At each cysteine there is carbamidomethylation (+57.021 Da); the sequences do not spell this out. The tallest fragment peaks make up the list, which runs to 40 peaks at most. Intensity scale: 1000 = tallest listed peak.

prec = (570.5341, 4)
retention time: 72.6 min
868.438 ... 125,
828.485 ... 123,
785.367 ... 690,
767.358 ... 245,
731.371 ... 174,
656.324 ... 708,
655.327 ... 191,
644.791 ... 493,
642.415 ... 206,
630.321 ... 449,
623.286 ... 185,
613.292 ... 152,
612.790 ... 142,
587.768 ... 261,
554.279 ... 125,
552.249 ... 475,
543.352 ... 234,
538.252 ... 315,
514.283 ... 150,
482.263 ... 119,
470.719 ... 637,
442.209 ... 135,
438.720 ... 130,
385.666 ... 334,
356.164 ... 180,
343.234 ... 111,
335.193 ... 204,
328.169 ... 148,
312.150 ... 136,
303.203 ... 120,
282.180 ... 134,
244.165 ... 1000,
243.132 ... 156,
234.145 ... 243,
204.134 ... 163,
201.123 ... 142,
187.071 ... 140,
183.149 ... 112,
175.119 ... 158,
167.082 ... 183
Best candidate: REEAHM(ox)LGYANYGEVSLVPK
Match probability: 99%
Precursor mass error: +0.9 ppm; Bonds covered: 12 of 19; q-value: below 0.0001; Protein match: oligopeptidase A (prlC, Q1LP49); Residues: 278-297; Neutral mass: 2278.107 Da; Order not fixed by the main ion series: R1-H5, G13-E14, S16-L17, P19-K20
Fragment ions:
187.071,GE internal
201.123,SL internal
244.165,y2
312.150,b5++
343.234,y3
385.666,b6++
442.209,b7++
470.719,b8++
543.352,y5
552.249,b9++
587.768,b10++
623.286,b5
642.415,y6
644.791,b11++
828.485,y8

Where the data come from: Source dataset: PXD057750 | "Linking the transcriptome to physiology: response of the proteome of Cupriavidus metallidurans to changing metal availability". Source organism: Cupriavidus metallidurans CH34. Sample details: medium: Tris-buffered mineral salt medium with sodium gluconate. The protein sample was treated with trypsin for digestion. Fragment spectra were generated by HCD and measured on Orbitrap Exploris 480.